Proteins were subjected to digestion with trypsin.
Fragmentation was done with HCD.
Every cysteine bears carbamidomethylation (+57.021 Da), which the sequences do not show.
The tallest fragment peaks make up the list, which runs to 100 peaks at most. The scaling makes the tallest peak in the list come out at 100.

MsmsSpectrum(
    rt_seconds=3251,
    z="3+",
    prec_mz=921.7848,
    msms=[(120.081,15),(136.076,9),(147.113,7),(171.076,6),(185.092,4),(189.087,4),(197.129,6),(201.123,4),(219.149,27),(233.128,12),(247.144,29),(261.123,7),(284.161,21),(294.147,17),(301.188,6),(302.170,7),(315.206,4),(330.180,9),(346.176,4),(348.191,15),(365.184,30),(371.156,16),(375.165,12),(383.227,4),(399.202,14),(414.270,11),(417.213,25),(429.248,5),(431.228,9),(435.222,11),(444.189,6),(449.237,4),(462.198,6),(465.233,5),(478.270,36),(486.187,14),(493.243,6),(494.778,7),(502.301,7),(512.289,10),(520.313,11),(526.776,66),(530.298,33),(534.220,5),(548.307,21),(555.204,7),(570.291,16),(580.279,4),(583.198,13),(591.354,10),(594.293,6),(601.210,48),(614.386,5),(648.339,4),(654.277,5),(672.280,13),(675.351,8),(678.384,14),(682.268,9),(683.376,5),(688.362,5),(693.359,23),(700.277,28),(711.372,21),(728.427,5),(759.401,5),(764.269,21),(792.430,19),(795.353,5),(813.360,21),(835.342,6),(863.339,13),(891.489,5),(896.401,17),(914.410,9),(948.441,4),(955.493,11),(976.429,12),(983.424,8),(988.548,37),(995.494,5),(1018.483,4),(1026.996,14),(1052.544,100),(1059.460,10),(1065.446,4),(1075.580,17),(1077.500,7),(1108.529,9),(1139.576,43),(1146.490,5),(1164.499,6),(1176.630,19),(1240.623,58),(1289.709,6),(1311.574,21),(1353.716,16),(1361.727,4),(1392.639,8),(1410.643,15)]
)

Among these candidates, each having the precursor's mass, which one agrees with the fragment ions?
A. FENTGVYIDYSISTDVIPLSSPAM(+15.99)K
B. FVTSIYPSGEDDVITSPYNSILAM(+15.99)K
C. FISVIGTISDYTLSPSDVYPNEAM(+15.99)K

The answer is B. Matching b and y ions: 3 for A, 23 for B and 4 for C.

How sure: 99%
Ions assigned: Imm-F at 120.081; Imm-Y at 136.076; y1 at 147.113; internal-TS-H2O at 171.076; internal-PS at 185.092; internal-TS at 189.087; internal-VT at 201.123; a2 at 219.149; internal-YP-CO at 233.128; b2 at 247.144; internal-YP at 261.123; internal-TSI-H2O at 284.161; y2 at 294.147; y3-CH4SO at 301.188; internal-TSI at 302.170; b3-H2O at 330.180; b3 at 348.191; y3 at 365.184; internal-PSGE at 371.156; internal-PYN at 375.165; y4-CH4SO at 414.270; b4-H2O at 417.213; b4 at 435.222; internal-SPYN at 462.198; internal-TSIY at 465.233; y4 at 478.270; y9-CH4SO++ at 494.778; a5 at 520.313; y9++ at 526.776; b5-H2O at 530.298; b5 at 548.307; y10++ at 570.291; y5 at 591.354; internal-PSGEDD at 601.210; y6-CH4SO at 614.386; y6 at 678.384; a6 at 683.376; internal-PYNSIL at 688.362; b6-H2O at 693.359; b6 at 711.372; y7-CH4SO at 728.427; y7 at 792.430; y8-CH4SO at 891.489; y8 at 955.493; y9-CH4SO at 988.548; y19-NH3++ at 1018.483; y19++ at 1026.996; y9 at 1052.544; y10-CH4SO at 1075.580; y20++ at 1108.529; y10 at 1139.576; y11-CH4SO at 1176.630; y11 at 1240.623; y12-CH4SO at 1289.709; b12 at 1311.574; y12 at 1353.716; b13-H2O at 1392.639; b13 at 1410.643